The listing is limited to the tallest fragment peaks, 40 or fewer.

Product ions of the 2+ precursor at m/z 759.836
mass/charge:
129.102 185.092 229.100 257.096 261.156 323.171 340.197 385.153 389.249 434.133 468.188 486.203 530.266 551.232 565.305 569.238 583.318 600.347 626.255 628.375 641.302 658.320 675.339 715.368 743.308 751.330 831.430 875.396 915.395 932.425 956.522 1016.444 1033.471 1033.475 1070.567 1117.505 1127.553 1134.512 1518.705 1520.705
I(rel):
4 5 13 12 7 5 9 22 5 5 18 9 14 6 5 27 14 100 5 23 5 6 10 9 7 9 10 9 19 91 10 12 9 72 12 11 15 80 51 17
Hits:
- C[Pyro-carbamidomethyl]LQTTGC[Carbamidomethyl]DPNKNK | 75%
Neutral mass: 1517.657 Da
Peak annotations: 129.102 -> y(1)-H2O, 229.100 -> a(2), 257.096 -> b(2), 261.156 -> y(2), 340.197 -> internal-PNK, 385.153 -> b(3), 389.249 -> y(3), 434.133 -> internal-TGC[Carbamidomethyl]D, 468.188 -> b(4)-H2O, 486.203 -> b(4), 569.238 -> b(5)-H2O, 583.318 -> y(5)-NH3, 600.347 -> y(5), 626.255 -> b(6)-H2O, 715.368 -> y(6), 751.330 -> precursor-NH3^2+, 875.396 -> y(7), 915.395 -> y(8)-NH3, 932.425 -> y(8), 1016.444 -> y(9)-NH3, 1033.475 -> y(9), 1117.505 -> y(10)-NH3, 1134.512 -> y(10)

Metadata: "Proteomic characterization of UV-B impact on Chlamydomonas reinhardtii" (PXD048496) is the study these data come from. The analysed material came from Chlamydomonas reinhardtii. The sample: material: cells, membrane-enriched pellet; treatment: control (UV-B blocked); time: 16 h; medium: High Salt Medium. Protease used: trypsin. The instrument used was Q Exactive HF.